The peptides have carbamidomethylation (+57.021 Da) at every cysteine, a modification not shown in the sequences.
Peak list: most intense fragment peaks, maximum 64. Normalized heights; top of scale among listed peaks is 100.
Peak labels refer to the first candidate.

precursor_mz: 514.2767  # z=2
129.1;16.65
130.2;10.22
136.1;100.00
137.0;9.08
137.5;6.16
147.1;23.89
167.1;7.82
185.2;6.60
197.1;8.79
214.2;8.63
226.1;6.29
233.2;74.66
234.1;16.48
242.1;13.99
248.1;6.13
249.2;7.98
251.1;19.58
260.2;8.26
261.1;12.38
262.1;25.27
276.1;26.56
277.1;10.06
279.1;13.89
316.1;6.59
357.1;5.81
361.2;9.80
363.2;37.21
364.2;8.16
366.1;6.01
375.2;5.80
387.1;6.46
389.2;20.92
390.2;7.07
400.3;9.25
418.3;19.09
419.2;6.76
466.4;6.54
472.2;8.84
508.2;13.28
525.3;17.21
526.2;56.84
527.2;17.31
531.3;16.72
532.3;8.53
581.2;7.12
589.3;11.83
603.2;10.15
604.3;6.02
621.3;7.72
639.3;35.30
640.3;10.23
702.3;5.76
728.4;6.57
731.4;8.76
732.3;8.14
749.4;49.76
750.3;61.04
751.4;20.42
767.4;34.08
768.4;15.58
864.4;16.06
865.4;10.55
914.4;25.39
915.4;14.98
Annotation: y1 = 147.1, y2 = 262.1, y3 = 363.2, y4 = 526.2, y5 = 639.3, y6 = 767.4, y7 = 914.4, b2 = 261.1, b3 = 389.2, y1-H2O = 129.1, y4-H2O = 508.2, y5-H2O = 621.3, y6-NH3 = 750.3, y6-H2O^2+ = 375.2, b7-NH3 = 864.4, a2 = 233.2, a3 = 361.2, b6-NH3 or y6-H2O = 749.4, immonium Y = 136.1, y3 isotope = 364.2, b3 isotope = 390.2, y4 isotope = 527.2, y5 isotope = 640.3, y6-NH3 isotope = 751.4, y6 isotope = 768.4, b7-NH3 isotope = 865.4, y7 isotope = 915.4
Putative peptide: IFQIYTDK, 99%
Calculated monoisotopic mass: 1026.5386 Da
Species: Trichodesmium erythraeum
Precursor neutral mass: 1026.539 Da
Stretches of unproven order: none

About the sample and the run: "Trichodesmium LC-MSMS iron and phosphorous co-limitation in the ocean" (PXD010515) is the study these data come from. Organism(s): Trichodesmium erythraeum IMS101. Proteins were digested with trypsin. Instrument: Orbitrap Fusion. Low-resolution MS/MS; allow 0.5 m/z on fragment masses.